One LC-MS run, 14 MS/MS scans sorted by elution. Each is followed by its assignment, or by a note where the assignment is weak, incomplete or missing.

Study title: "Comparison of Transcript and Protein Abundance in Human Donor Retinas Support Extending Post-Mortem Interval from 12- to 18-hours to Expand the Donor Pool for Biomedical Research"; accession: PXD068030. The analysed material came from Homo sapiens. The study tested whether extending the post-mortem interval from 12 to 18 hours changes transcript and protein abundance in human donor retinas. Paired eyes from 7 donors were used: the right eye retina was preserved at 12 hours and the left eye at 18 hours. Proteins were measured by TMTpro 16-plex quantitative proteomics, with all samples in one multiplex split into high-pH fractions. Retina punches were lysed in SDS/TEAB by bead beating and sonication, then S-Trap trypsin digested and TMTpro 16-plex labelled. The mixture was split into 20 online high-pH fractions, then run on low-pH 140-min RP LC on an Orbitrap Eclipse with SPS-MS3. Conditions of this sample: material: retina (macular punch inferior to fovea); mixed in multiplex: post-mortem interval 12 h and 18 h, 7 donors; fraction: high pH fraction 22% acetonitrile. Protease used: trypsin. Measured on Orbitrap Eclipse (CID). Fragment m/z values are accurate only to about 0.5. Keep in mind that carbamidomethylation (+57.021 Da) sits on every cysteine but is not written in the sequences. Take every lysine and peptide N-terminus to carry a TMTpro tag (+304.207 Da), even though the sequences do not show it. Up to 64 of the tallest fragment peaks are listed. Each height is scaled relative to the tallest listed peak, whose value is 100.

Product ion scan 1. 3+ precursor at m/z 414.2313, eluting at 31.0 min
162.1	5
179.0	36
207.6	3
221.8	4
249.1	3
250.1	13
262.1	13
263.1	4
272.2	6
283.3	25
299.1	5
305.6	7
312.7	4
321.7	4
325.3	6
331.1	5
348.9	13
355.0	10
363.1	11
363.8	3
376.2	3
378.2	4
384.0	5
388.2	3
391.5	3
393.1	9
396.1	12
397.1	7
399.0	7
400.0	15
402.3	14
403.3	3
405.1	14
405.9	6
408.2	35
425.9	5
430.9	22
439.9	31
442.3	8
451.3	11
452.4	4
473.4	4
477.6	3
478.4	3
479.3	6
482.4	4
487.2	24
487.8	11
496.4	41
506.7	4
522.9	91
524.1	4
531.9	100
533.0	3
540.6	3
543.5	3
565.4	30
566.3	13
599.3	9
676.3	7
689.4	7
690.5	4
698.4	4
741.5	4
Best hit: HTVVHLAC [99%]
Organism: Homo sapiens
Observed mass: 1239.672 Da
Specificity: one end was not made by the enzyme
Fragment assignments:
| m/z | ion |
|---|---|
| 179.0 | y_1 |
| 250.1 | y_2 |
| 355.0 | b_7^3 |
| 363.1 | y_3 |
| 408.2 | parent-H2O^3 |
| 430.9 | b_5-H2O^2 |
| 439.9 | b_5^2 |
| 442.3 | b_1 |
| 496.4 | b_6^2 |
| 522.9 | b_7-H2O^2 |
| 531.9 | b_7^2 |
| 599.3 | y_5 |
| 698.4 | y_6 |
| 741.5 | b_4 |

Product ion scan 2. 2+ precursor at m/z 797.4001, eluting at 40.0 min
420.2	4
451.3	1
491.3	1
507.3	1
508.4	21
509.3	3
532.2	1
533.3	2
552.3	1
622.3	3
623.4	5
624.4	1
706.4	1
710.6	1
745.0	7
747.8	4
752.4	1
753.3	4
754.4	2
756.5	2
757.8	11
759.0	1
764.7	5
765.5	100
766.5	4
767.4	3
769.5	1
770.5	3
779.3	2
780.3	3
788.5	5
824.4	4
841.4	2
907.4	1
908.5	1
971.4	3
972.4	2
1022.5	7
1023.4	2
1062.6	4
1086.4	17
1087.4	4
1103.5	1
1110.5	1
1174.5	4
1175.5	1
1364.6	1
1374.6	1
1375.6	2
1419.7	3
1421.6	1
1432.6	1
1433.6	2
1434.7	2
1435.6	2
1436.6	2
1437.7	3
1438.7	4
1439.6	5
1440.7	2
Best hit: DAMMAM[Oxidation]N[Deamidated]GK [98%]
Organism: Homo sapiens
Observed mass: 1592.786 Da
Fragment assignments:
| m/z | ion |
|---|---|
| 420.2 | b_1 |
| 451.3 | y_1 |
| 508.4 | y_2 |
| 509.3 | y_2+i |
| 622.3 | b_3 |
| 623.4 | y_3 |
| 624.4 | y_3+i |
| 770.5 | y_4 |
| 788.5 | parent-H2O^2 |
| 841.4 | y_5 |
| 971.4 | b_6 |
| 1086.4 | b_7 |
| 1087.4 | b_7+i |
| 1174.5 | y_8 |
| 1175.5 | y_8+i |

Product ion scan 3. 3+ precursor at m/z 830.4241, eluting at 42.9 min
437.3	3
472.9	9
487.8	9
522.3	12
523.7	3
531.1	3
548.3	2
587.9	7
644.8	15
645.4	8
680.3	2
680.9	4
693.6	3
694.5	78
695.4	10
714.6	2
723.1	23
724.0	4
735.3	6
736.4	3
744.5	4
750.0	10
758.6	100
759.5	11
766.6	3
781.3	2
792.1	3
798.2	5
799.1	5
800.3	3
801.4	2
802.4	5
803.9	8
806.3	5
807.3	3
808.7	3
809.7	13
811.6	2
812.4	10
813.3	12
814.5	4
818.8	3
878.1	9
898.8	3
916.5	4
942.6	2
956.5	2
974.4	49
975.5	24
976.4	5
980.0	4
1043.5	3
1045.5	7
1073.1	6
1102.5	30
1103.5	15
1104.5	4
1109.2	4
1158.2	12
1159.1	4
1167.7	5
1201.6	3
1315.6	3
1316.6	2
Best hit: SGSHTVAVMNVGAPAAGM[Oxidation]N[Deamidated]AAVR [95%]
Organism: Homo sapiens
Observed mass: 2488.250 Da
Fragment assignments:
| m/z | ion |
|---|---|
| 472.9 | b_7^2 |
| 487.8 | y_10^2 |
| 522.3 | b_8^2 |
| 531.1 | y_5 |
| 644.8 | b_10^2 |
| 694.5 | b_11^2 |
| 723.1 | b_12^2 |
| 735.3 | y_7 |
| 736.4 | y_7+i |
| 758.6 | b_13^2 |
| 806.3 | y_8 |
| 807.3 | y_8+i |
| 878.1 | b_16^2 |
| 974.4 | y_10 |
| 975.5 | y_10+i |
| 980.0 | b_18^2 |
| 1043.5 | b_8 |
| 1045.5 | y_11 |
| 1073.1 | b_20^2 |
| 1102.5 | y_12 |
| 1103.5 | y_12+i |
| 1158.2 | b_22^2 |
| 1201.6 | y_13 |
| 1315.6 | y_14 |
| 1316.6 | y_14+i |

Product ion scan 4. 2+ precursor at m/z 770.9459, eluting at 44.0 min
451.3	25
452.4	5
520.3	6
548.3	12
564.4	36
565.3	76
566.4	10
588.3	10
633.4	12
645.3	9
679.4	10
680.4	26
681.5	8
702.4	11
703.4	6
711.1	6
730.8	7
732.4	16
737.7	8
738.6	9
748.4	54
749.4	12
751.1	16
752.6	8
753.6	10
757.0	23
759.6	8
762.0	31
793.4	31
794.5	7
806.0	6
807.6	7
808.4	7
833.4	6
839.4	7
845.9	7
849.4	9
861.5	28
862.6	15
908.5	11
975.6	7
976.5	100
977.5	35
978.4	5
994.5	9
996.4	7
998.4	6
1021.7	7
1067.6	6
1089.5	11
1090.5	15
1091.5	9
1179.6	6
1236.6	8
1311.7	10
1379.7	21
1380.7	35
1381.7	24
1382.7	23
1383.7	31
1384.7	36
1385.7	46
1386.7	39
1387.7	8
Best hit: SQLDIN[Deamidated]NK [95%]
Organism: Homo sapiens
Observed mass: 1539.877 Da
Fragment assignments:
| m/z | ion |
|---|---|
| 451.3 | y_1 |
| 452.4 | y_1+i |
| 520.3 | b_2 |
| 548.3 | y_2-NH3 |
| 565.3 | y_2 |
| 566.4 | y_2+i |
| 633.4 | b_3 |
| 680.4 | y_3 |
| 681.5 | y_3+i |
| 748.4 | b_4 |
| 749.4 | b_4+i |
| 762.0 | parent-H2O^2 |
| 793.4 | y_4 |
| 794.5 | y_4+i |
| 833.4 | a_5 |
| 861.5 | b_5 |
| 862.6 | b_5+i |
| 908.5 | y_5 |
| 976.5 | b_6 |
| 977.5 | b_6+i |
| 1021.7 | y_6 |
| 1090.5 | b_7 |
| 1091.5 | b_7+i |

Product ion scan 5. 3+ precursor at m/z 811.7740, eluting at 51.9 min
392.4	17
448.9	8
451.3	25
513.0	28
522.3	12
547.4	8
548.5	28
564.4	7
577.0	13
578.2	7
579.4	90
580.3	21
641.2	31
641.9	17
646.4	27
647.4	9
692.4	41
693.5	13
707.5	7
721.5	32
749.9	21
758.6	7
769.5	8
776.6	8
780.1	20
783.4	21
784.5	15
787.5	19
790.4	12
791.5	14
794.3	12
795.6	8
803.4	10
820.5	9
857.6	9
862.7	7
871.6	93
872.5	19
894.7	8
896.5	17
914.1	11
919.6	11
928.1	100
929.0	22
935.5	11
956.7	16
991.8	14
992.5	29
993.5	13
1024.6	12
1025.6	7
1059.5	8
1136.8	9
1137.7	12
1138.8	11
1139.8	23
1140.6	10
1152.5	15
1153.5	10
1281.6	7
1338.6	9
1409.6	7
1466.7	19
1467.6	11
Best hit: EIVHIQAGQ[Deamidated]CGN[Deamidated]QIGAK [45%]; alternatively EIVHLQAGQ[Deamidated]CGN[Deamidated]QIGAK [45%]; alternatively another sequence or form [10%]
Observed mass: 2432.300 Da
Fragment assignments (top candidate):
| m/z | ion |
|---|---|
| 392.4 | b_4^2 |
| 448.9 | b_5^2 |
| 451.3 | y_1 |
| 513.0 | b_6^2 |
| 522.3 | y_2 |
| 547.4 | b_2 |
| 548.5 | b_7^2 |
| 577.0 | y_8^2 or b_8^2 |
| 579.4 | y_3 |
| 580.3 | y_3+i |
| 641.2 | y_9^2 or b_9^2 |
| 646.4 | b_3 |
| 647.4 | b_3+i |
| 692.4 | y_4 |
| 693.5 | y_4+i |
| 721.5 | b_10^2 |
| 749.9 | b_11^2 |
| 769.5 | y_12^2 |
| 783.4 | b_4 |
| 820.5 | y_5 |
| 871.6 | b_13^2 |
| 894.7 | y_14^2 |
| 896.5 | b_5 |
| 928.1 | b_14^2 |
| 935.5 | y_6 |
| 956.7 | b_15^2 |
| 992.5 | y_7 |
| 993.5 | y_7+i |
| 1024.6 | b_6 |
| 1025.6 | b_6+i |
| 1152.5 | y_8 |
| 1153.5 | y_8+i |
| 1338.6 | y_10 |
| 1409.6 | y_11 |

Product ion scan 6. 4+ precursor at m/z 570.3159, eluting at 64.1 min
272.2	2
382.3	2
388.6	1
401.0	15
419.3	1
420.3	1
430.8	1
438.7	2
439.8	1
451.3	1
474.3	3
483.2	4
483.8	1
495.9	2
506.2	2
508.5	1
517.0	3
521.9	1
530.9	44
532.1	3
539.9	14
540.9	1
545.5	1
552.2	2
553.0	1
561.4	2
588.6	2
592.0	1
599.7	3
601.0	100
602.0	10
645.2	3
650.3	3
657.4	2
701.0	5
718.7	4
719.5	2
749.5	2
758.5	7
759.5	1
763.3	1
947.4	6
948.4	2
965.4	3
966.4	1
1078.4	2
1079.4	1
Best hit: ETN[Deamidated]LDSLPLVDTHSK [95%]
Organism: Homo sapiens
Observed mass: 2277.234 Da
Fragment assignments:
| m/z | ion |
|---|---|
| 401.0 | y_8^3 |
| 530.9 | b_7-H2O^2 |
| 539.9 | b_7^2 |
| 601.0 | y_8^2 |
| 650.3 | b_3 |
| 701.0 | y_10^2 |
| 947.4 | b_6-H2O |
| 948.4 | b_6-H2O+i |
| 965.4 | b_6 |
| 966.4 | b_6+i |
| 1078.4 | b_7 |
| 1079.4 | b_7+i |

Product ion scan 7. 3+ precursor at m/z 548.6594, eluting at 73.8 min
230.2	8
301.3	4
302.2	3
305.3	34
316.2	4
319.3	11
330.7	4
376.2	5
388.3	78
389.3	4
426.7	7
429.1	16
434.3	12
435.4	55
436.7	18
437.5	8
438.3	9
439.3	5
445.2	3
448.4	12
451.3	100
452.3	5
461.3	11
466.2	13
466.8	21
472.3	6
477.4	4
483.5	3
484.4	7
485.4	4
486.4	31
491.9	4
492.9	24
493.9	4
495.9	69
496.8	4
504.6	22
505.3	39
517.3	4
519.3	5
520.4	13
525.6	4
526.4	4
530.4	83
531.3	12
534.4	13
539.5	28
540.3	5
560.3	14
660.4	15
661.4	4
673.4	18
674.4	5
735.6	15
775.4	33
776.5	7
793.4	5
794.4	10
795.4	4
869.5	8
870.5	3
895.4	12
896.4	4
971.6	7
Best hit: EIIDPVLDR[Deamidated]IR [85%]; alternatively another sequence or form [15%]
Organism: Homo sapiens
Observed mass: 1642.956 Da
Fragment assignments:
| m/z | ion |
|---|---|
| 388.3 | b_4^2 |
| 434.3 | b_1 |
| 435.4 | y_7^2 |
| 436.7 | b_5^2 |
| 445.2 | y_3 |
| 486.4 | b_6^2 |
| 492.9 | y_8^2 |
| 519.3 | a_2 |
| 560.3 | y_4 |
| 660.4 | b_3 |
| 661.4 | b_3+i |
| 673.4 | y_5 |
| 674.4 | y_5+i |
| 735.6 | b_10^2 |
| 775.4 | b_4 |
| 776.5 | b_4+i |
| 869.5 | y_7 |
| 870.5 | y_7+i |
| 971.6 | b_6 |

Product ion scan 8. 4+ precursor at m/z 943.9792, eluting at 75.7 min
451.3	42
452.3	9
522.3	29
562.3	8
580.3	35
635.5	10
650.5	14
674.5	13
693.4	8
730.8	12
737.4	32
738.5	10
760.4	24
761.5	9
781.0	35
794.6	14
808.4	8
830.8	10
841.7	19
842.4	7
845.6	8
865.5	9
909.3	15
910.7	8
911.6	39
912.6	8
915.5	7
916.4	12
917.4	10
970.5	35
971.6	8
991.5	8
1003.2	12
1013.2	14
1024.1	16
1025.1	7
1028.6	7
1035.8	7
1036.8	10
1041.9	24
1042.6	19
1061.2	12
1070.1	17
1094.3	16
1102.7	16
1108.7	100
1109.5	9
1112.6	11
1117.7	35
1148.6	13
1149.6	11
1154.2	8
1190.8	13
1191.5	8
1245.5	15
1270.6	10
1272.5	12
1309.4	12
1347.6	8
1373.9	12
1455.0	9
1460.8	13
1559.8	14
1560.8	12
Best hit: VADGLPLAASMQEDEQSGR[Deamidated]DLQQYQSQAK [45%]; alternatively VADGLPLAASMQEDEQSGRDLQ[Deamidated]QYQSQAK [25%]; alternatively VADGLPLAASMQEDEQ[Deamidated]SGRDLQQYQSQAK [20%]; alternatively VADGLPLAASMQEDEQSGRDLQQ[Deamidated]YQSQAK [5%]
Organism: Homo sapiens
Observed mass: 3771.888 Da
Fragment assignments (top candidate):
| m/z | ion |
|---|---|
| 451.3 | y_1 |
| 452.3 | y_1+i |
| 522.3 | y_2 |
| 562.3 | a_3 |
| 650.5 | y_3 |
| 737.4 | y_4 |
| 738.5 | y_4+i |
| 760.4 | b_5 |
| 761.5 | b_5+i |
| 794.6 | b_13^2 |
| 865.5 | y_5 |
| 911.6 | y_21^3 |
| 916.4 | b_15^2 |
| 970.5 | b_7 |
| 1024.1 | b_17^2 |
| 1028.6 | y_6 |
| 1112.6 | b_9 |
| 1245.5 | b_21^2 |
| 1309.4 | b_22^2 |
| 1455.0 | b_24^2 |
| 1559.8 | a_13 |

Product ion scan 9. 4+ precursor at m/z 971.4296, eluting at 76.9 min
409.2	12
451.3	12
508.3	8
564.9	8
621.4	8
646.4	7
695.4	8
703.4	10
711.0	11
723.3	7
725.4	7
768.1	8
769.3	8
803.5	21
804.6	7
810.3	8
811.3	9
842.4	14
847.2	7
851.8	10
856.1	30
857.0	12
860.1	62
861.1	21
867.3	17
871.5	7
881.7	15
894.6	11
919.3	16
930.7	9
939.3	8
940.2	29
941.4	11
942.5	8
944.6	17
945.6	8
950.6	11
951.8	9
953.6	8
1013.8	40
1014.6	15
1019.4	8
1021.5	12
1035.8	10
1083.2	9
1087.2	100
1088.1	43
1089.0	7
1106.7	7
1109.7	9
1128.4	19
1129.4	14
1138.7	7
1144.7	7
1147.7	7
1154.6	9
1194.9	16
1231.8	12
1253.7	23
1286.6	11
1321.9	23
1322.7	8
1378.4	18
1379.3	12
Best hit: QTFTGHESDINAICFFPN[Deamidated]GEAICTGSDDASCR [75%]; alternatively another sequence or form [25%]
Observed mass: 3881.689 Da
Fragment assignments:
| m/z | ion |
|---|---|
| 564.9 | y_10^2 |
| 621.4 | y_11^2 |
| 711.0 | b_10^2 |
| 723.3 | y_6 |
| 768.1 | b_11^2 |
| 803.5 | b_12^2 |
| 810.3 | y_7 |
| 856.1 | y_16^2 |
| 860.1 | b_13^2 |
| 867.3 | y_8 |
| 940.2 | b_14^2 |
| 1013.8 | b_15^2 |
| 1083.2 | y_19^2 |
| 1087.2 | b_16^2 |
| 1128.4 | y_10 |
| 1129.4 | y_10+i |
| 1321.9 | b_21^2 |
| 1378.4 | b_22^2 |

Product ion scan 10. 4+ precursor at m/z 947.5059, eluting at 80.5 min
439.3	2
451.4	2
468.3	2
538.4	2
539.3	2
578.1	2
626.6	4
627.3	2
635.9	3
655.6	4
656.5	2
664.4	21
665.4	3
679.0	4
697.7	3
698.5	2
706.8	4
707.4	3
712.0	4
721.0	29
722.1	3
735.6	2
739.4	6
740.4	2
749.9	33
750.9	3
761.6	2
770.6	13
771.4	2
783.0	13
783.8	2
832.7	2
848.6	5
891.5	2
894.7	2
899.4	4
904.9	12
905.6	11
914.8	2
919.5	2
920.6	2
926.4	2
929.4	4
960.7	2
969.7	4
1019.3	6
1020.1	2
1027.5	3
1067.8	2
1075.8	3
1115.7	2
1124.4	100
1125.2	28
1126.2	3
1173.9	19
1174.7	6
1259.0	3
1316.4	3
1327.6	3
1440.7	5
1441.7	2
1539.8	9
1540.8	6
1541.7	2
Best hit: YASICQQN[Deamidated]GIVPIVEPEILPDGDHDLKR with an M+1 precursor [90%]
Observed mass: 3785.994 Da (M+1 peak)
Fragment assignments:
| m/z | ion |
|---|---|
| 468.3 | b_1 |
| 539.3 | b_2 |
| 664.4 | b_9^2 |
| 721.0 | b_10^2 |
| 739.4 | b_4 |
| 740.4 | b_4+i |
| 749.9 | y_17^3 |
| 770.6 | b_11^2 |
| 783.0 | y_18^3 or y_11-H2O^2 |
| 899.4 | b_5 |
| 904.9 | y_13^2 |
| 969.7 | y_14^2 |
| 1019.3 | y_15^2 |
| 1027.5 | b_6 |
| 1075.8 | y_16^2 |
| 1124.4 | y_17^2 |
| 1173.9 | y_18^2 |
| 1259.0 | y_20^2 |
| 1316.4 | y_21^2 |
| 1327.6 | b_9 |
| 1440.7 | b_10 |
| 1441.7 | b_10+i |
| 1539.8 | b_11 |
| 1540.8 | b_11+i |

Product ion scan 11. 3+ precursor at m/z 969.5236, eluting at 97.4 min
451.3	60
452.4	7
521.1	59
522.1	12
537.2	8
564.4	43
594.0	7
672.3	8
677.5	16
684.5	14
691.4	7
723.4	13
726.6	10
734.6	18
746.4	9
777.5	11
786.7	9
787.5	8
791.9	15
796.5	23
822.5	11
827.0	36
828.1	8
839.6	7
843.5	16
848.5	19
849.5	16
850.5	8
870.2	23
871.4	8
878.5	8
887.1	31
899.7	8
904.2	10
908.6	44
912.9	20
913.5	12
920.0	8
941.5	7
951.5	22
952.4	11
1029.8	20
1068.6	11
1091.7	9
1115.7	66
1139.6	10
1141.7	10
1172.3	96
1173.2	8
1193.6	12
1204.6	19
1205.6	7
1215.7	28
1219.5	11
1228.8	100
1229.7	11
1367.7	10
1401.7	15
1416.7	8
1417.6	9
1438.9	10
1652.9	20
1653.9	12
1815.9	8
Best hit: IIN[Deamidated]DDQSLYADVYLEDGLIK [70%]; alternatively IINDDQ[Deamidated]SLYADVYLEDGLIK [15%]; alternatively another sequence or form [15%]
Organism: Homo sapiens
Observed mass: 2905.549 Da
Fragment assignments (top candidate):
| m/z | ion |
|---|---|
| 451.3 | y_1 |
| 452.4 | y_1+i |
| 564.4 | y_2 |
| 677.5 | y_3 |
| 684.5 | b_9^2 |
| 734.6 | y_4 |
| 777.5 | b_11^2 |
| 827.0 | b_12^2 |
| 843.5 | y_12-NH3^2 or y_12-H2O^2 |
| 849.5 | y_5 |
| 850.5 | y_5+i |
| 908.6 | y_13^2 or b_13^2 |
| 1029.8 | b_15^2 |
| 1091.7 | y_7 |
| 1115.7 | b_17^2 |
| 1172.3 | b_18^2 |
| 1204.6 | b_8 |
| 1205.6 | b_8+i |
| 1228.8 | b_19^2 |
| 1367.7 | b_9 |
| 1438.9 | b_10 |
| 1652.9 | b_12 |
| 1653.9 | b_12+i |

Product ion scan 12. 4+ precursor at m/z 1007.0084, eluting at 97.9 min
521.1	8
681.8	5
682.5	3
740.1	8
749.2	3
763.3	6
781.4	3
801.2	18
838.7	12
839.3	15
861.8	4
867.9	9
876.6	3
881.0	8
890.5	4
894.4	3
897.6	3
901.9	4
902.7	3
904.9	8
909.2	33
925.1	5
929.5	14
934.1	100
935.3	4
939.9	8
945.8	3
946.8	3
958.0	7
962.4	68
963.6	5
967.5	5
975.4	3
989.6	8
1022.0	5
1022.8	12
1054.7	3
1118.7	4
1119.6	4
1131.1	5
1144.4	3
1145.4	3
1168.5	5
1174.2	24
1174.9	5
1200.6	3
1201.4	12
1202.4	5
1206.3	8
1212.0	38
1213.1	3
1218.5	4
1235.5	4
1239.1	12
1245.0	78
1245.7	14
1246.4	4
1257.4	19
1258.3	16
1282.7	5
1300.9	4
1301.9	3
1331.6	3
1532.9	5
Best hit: SLAEEYGLDTINKDEIISSM[Oxidation]DNPDNEIVLY [80%]; alternatively another sequence or form [20%]
Observed mass: 4024.004 Da
Fragment assignments:
| m/z | ion |
|---|---|
| 962.4 | y_8 |
| 1054.7 | b_7 |
| 1144.4 | b_15^2 |
| 1257.4 | b_17^2 |
| 1282.7 | b_9 |
| 1300.9 | b_18^2 |

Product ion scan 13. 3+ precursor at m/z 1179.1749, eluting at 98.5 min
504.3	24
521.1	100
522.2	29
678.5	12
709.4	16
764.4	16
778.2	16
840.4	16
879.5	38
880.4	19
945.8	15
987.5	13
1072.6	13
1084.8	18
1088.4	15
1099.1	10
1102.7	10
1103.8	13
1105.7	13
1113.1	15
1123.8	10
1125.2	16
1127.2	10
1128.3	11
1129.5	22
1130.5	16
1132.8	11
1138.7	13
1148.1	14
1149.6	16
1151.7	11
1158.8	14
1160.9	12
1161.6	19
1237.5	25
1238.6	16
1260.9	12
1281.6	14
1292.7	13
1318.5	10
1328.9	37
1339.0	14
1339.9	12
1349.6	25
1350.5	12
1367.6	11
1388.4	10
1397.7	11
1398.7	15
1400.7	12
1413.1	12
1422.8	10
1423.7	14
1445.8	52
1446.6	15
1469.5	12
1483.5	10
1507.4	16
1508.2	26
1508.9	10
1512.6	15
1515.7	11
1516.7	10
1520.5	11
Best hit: AQPYDPNFYDETYDYGGFTM[Oxidation]MFDDR[Deamidated]R [70%]; alternatively AQPYDPNFYDETYDYGGFTMM[Oxidation]FDDR[Deamidated]R [10%]; alternatively AQPYDPNFYDETYDYGGFTM[Oxidation]MFDDRR[Deamidated] [10%]
Organism: Homo sapiens
Observed mass: 3534.503 Da
Fragment assignments (top candidate):
| m/z | ion |
|---|---|
| 504.3 | b_2 |
| 709.4 | y_5 |
| 764.4 | b_4 |
| 840.4 | y_6 |
| 879.5 | b_5 |
| 880.4 | b_5+i |
| 987.5 | y_7 |
| 1088.4 | y_8 |
| 1292.7 | y_10 |
| 1328.9 | y_21^2 |
| 1349.6 | y_11 |
| 1350.5 | y_11+i |
| 1400.7 | b_9 |
| 1512.6 | y_12 |
| 1515.7 | b_10 |

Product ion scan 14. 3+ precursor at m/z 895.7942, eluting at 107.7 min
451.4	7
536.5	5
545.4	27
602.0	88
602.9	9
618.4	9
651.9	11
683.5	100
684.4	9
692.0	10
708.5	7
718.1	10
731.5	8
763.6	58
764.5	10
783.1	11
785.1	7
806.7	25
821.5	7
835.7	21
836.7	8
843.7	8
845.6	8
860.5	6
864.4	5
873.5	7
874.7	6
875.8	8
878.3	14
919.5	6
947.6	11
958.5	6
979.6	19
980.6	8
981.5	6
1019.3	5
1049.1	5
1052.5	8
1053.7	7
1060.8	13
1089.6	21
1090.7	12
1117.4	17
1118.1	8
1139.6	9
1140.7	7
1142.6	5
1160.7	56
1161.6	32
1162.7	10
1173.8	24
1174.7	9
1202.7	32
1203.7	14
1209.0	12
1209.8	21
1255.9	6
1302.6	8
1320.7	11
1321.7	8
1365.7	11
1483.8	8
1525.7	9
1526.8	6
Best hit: EAILNDEIYCPPETAVLLASY [90%]
Organism: Homo sapiens
Observed mass: 2684.361 Da
Specificity: one end was not made by the enzyme
Fragment assignments:
| m/z | ion |
|---|---|
| 545.4 | b_7^2 |
| 602.0 | b_8^2 |
| 618.4 | b_3 |
| 683.5 | b_9^2 |
| 731.5 | b_4 |
| 763.6 | b_10^2 |
| 845.6 | b_5 |
| 860.5 | b_12^2 |
| 1060.8 | b_16^2 |
| 1089.6 | b_7 |
| 1090.7 | b_7+i |
| 1117.4 | b_17^2 |
| 1142.6 | y_11-H2O |
| 1160.7 | y_11 |
| 1161.6 | y_11+i |
| 1173.8 | b_18^2 |
| 1202.7 | b_8 |
| 1203.7 | b_8+i |
| 1209.0 | b_19^2 |
| 1302.6 | y_12-H2O |
| 1320.7 | y_12 |
| 1321.7 | y_12+i |
| 1365.7 | b_9 |
| 1483.8 | y_13 |
| 1525.7 | b_10 |
| 1526.8 | b_10+i |